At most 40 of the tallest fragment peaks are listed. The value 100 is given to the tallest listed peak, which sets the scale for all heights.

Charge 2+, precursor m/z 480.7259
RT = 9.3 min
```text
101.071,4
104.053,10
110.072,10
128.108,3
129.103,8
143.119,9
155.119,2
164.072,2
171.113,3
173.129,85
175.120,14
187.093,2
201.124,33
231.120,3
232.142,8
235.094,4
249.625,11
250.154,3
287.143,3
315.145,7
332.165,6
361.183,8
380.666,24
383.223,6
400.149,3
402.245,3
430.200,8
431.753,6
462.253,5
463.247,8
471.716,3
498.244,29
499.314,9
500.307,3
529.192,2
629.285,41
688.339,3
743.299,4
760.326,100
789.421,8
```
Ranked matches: {"TVMMHEGR": "99%"}
Elemental formula: C38H65N13O12S2; Precursor error: +5.8 ppm; Backbone bonds with an ion: 7 of 7; From protein: Putative ABC transport system ATP-binding protein (SAMN02745219_02678, A0A1M6JRC8); Precursor neutral mass: 959.437 Da; Stretches of unproven order: none
What each peak is: imm. M 104.05, imm. H 110.07, a_2 173.13, y_1 175.12, b_2 201.12, y_2 232.14, y_4^2+ 249.63, y_5^2+ 315.15, b_3 332.17, y_3 361.18, y_6^2+ 380.67, int(MMH) 400.15, y_7^2+ 430.20, prec-H2O^2+ 471.72, y_4 498.24, int(MMHE) 529.19, y_5 629.29, y_6-NH3 743.30, y_6 760.33

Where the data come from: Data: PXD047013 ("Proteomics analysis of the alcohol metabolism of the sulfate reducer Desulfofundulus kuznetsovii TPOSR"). Organism(s): Desulfofundulus sp. TPOSR. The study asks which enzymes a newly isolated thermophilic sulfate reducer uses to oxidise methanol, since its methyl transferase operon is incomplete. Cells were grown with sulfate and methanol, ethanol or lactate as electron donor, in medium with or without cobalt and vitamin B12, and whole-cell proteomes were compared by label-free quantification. Cell pellets sonicated in Tris-HCl, reduced (DTT), denatured (urea), alkylated (acrylamide), protein aggregation capture on magnetic beads, trypsin digestion, C8 cleanup; nanoLC C18 50 min gradient, Orbitrap Exploris 480 MS/MS, label-free quantification. Conditions of this sample: strain: TPOSR (DSM 110707); genome: GCF_011393055.1; material: cells; treatment: lactate (20 mM) as electron donor; time: mid-exponential phase. Peptides were produced with trypsin as the protease. Run on Orbitrap Exploris 480, fragmented with HCD.